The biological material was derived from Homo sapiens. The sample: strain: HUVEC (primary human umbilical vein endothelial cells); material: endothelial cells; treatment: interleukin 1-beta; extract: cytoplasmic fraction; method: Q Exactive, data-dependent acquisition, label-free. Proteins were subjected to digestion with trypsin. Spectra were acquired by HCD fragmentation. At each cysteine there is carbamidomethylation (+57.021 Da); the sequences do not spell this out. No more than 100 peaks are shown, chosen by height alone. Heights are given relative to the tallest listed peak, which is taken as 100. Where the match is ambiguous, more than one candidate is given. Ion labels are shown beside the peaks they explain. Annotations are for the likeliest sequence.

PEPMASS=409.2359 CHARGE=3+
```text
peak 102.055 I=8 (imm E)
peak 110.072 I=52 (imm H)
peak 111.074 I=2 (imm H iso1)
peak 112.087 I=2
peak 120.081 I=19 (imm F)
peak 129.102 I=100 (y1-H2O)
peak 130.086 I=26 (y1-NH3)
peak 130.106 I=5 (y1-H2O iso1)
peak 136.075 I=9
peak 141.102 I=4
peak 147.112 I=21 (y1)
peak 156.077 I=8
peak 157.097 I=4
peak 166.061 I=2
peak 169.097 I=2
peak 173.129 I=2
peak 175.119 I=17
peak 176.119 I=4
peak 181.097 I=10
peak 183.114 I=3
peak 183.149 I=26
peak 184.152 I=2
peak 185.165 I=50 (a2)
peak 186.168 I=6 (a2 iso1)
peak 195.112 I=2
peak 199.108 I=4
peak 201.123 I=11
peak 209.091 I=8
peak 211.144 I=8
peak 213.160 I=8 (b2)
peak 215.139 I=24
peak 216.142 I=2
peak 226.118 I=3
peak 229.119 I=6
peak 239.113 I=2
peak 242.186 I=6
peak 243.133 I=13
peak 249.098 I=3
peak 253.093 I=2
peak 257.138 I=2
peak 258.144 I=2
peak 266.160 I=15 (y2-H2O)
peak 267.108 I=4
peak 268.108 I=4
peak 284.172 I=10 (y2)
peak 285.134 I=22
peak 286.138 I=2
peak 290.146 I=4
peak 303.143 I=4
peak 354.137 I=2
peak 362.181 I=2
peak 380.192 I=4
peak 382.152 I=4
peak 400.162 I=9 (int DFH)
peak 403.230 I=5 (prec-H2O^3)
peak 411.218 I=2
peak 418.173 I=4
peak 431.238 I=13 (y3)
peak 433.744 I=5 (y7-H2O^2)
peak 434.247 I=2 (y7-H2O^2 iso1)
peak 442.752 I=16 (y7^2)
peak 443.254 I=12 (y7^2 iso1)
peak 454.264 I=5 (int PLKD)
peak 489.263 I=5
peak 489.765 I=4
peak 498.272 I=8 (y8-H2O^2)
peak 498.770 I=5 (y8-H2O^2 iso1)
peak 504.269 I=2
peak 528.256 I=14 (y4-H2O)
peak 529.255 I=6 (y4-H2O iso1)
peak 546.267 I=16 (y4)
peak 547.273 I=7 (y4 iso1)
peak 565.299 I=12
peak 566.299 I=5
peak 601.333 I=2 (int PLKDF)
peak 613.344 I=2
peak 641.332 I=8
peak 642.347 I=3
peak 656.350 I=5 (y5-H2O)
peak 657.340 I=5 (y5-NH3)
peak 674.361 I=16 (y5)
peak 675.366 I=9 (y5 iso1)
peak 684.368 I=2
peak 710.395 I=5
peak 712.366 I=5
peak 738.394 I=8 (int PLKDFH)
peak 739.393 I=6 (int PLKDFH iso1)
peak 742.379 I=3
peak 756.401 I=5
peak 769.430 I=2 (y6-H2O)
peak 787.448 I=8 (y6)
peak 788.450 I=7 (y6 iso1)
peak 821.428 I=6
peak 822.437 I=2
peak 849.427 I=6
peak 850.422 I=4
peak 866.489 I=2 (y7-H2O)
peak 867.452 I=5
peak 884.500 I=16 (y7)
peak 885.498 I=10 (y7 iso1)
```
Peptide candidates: {"VIEPLKDFHK": "99%"}
Formula: C58H92N14O15
Monoisotopic mass: 1224.6867 Da
Precursor error: -0.6 ppm
Intensity explained: 62%
Organism: Homo sapiens
Precursor neutral mass: 1224.686 Da